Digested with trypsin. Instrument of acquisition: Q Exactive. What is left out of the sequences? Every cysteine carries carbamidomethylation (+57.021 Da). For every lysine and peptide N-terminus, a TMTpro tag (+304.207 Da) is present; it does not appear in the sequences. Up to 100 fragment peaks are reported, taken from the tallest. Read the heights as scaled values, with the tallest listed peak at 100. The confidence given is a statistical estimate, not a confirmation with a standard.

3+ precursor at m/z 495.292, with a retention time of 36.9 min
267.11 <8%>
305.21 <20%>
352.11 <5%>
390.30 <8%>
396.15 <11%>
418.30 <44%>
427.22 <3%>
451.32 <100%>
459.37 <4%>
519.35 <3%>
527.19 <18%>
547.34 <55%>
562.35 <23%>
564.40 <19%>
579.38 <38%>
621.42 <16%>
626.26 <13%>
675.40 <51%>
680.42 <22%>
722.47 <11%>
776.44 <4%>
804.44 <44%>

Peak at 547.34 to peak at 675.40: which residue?
The residue matching the gap of 128.06 is glutamine (Q), residue mass 128.06.

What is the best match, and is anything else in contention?
IEQETQK, secure, 99%

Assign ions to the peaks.
451.32 [y1+]; 547.34 [b2+]; 675.40 [b3+]; 418.30 [b1+]; 804.44 [b4+]; 579.38 [y2+]; 562.35 [y2-NH3+]; 680.42 [y3+]; 305.21 [intact tag]; 390.30 [a1+]; 776.44 [a4+]; 519.35 [a2+]